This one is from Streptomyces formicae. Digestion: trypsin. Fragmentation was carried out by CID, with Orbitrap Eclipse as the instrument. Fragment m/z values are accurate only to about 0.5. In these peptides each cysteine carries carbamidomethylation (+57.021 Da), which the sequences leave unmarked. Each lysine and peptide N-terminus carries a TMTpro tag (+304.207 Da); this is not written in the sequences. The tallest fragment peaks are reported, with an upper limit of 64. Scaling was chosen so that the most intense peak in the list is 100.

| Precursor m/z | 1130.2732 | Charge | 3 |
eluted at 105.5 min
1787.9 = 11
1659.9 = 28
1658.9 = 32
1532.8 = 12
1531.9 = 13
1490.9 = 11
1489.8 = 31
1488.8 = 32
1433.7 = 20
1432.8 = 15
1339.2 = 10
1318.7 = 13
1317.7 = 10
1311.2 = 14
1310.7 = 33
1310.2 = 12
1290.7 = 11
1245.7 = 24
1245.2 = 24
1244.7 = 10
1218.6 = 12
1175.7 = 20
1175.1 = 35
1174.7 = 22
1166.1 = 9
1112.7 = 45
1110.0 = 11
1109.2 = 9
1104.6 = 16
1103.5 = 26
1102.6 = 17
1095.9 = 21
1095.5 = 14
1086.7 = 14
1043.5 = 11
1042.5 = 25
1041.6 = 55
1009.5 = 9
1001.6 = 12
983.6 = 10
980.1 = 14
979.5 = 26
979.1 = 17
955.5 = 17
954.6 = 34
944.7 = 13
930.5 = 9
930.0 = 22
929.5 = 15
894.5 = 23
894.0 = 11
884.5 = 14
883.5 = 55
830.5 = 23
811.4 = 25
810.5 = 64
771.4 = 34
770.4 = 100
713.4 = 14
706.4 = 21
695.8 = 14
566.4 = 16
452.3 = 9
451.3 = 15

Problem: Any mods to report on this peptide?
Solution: Yes, it has oxidation on M26.

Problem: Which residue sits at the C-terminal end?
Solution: Lysine, i.e. K.

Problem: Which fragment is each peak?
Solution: y1 451.3, y2 566.4, y3 713.4, y4 770.4, y4 M+1 771.4, b5 810.5, b5 M+1 811.4, y5 883.5, y5 M+1 884.5, b16 2+ 894.0, b17 2+ 929.5, y6 954.6, y6 M+1 955.5, b18 2+ 979.1, y7 1041.6, y7 M+1 1042.5, b20-H2O 2+ 1109.2, b21 2+ 1174.7, b22 2+ 1218.6, b23-H2O 2+ 1244.7, y23 2+ or a10 1290.7, b24 2+ 1310.2, y9 1317.7, b10 1318.7, y10 1432.8, b12 1488.8, b12 M+1 1489.8, y11 1531.9, y11 M+1 1532.8, b14 1658.9, b14 M+1 1659.9

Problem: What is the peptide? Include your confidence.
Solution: FEAGTPPVSQAVGLGAAVDYLSAIGM[Oxidation]DK (confidence 99%)

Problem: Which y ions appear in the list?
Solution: y1, y2, y3, y4, y5, y6, y7, y9, y10 and y11.